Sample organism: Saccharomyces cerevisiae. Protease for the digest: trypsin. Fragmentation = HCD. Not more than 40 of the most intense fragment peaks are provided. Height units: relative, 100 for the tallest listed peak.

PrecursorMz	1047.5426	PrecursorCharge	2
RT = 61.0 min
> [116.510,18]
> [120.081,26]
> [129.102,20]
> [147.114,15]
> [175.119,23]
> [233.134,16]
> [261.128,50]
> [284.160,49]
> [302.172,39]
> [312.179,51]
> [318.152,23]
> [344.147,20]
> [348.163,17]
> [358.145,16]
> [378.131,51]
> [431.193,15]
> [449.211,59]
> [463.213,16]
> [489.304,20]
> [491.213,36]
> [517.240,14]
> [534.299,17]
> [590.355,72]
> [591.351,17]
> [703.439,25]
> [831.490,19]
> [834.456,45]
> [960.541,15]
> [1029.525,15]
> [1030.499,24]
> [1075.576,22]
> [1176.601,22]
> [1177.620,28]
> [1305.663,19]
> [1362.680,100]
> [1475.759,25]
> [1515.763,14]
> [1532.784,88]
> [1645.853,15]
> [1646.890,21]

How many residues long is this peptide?
The peptide is 19 residues long.

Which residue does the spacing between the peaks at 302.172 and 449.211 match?
It works out to 147.039, which fits methionine (M) with oxidation (residue mass 147.035).

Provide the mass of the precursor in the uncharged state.
2093.071 Da, the result of (m/z minus 1.00728) times 2.

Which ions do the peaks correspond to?
147.11 [y1 +K], 489.30 [y4 +QTL], 590.36 [y5 +T], 703.44 [y6 +I], 831.49 [y7 +Q], 960.54 [y8 +E], 1075.58 [y9 +D], 1176.60 [y10 +T], 1305.66 [y11 +E], 1362.68 [y12 +G], 1475.76 [y13 +L], 1532.78 [y14 +G], 1645.85 [y15 +L], 302.17 [b3 +TSI], 449.21 [b4 +M(ox)], 129.10 [y1-18], 1515.76 [y14-17], 284.16 [b3-18], 431.19 [b4-18], 233.13 [internal IM(ox)-28], 261.13 [internal IM(ox)], 318.15 [internal M(ox)LG], 348.16 [internal SIM(ox)]

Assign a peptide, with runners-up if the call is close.
TSIM(ox)LGLGETDEQITQTLK (99%)

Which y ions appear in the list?
y1, y4, y5, y6, y7, y8, y9, y10, y11, y12, y13, y14 and y15.

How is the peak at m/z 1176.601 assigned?
mz=1176.601; ion=y10; description=the last 10 residues (TDEQITQTLK), charge 1+

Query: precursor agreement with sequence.
The m/z should be 1047.5354 in theory, so the error is +6.9 ppm.

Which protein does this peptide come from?
Lipoyl synthase, mitochondrial (LIP5, P32875), residues 320 to 338.